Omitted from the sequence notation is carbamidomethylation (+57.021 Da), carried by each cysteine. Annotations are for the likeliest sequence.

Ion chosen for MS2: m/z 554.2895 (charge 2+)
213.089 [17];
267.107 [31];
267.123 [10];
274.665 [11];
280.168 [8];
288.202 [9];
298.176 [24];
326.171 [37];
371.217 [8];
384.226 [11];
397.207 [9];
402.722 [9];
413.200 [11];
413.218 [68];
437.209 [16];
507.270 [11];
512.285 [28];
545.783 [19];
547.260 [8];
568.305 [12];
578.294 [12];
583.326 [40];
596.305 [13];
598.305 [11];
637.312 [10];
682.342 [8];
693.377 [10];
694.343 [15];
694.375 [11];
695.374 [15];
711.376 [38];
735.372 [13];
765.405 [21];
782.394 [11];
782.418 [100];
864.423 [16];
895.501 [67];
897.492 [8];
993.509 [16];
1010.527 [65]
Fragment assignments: 213.089 is b2, 298.176 is a3, 326.171 is b3, 384.226 is internal-IAQA, 397.207 is b4, 413.218 is y3, 512.285 is y4, 545.783 is prec-NH3^2, 578.294 is b6-H2O, 583.326 is y5, 596.305 is b6, 693.377 is y6-H2O, 694.343 is y6-NH3, 695.374 is b7, 711.376 is y6, 782.418 is y7, 895.501 is y8, 993.509 is y9-NH3, 1010.527 is y9
Possible sequences: {"PDIAQAVHEK": "confident"}
Chemical formula: C48H78N14O16; Intensity explained: 71%; Bonds covered: 7 of 9; Measured neutral mass: 1106.564 Da

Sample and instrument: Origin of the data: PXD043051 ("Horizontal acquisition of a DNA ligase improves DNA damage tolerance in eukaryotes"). The sample was sourced from Adineta vaga. Sample details: material: whole animal soluble protein extract. Digested with trypsin. Acquisition instrument: timsTOF Pro.